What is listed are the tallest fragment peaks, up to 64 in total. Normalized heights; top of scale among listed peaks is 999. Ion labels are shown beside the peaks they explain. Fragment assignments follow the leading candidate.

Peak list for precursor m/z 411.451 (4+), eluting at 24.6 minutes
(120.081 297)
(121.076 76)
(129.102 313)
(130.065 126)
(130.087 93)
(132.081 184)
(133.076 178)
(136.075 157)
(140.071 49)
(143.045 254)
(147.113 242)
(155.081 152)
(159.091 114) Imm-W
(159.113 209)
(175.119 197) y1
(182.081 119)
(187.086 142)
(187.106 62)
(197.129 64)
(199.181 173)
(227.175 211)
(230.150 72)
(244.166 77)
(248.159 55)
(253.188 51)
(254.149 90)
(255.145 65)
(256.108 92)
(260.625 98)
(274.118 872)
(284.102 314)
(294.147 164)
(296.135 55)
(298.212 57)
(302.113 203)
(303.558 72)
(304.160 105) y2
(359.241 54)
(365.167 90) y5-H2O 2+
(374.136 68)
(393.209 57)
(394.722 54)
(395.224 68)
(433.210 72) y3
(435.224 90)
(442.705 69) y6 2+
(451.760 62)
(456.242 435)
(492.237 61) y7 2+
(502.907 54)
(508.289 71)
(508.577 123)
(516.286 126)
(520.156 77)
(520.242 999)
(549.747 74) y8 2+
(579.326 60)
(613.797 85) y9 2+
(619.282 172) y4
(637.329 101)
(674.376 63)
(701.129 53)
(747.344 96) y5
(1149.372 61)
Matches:
  TESVKDVHQWEER | 90%
Mods: none | Formula: C70H107N21O25 | Protein match: 11-beta-hydroxysteroid dehydrogenase type 2 (HSD11B2, O77667) | Location: 267-279 | Taxon: Bos taurus

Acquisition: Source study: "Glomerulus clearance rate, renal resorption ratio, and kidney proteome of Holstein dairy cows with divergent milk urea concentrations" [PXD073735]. The sample was obtained from Bos taurus. The sample: strain: German Holstein; material: kidney cortex and medulla; medium: total mixed ration, 15% crude protein. Protease used: trypsin. Instrument | Q Exactive HF.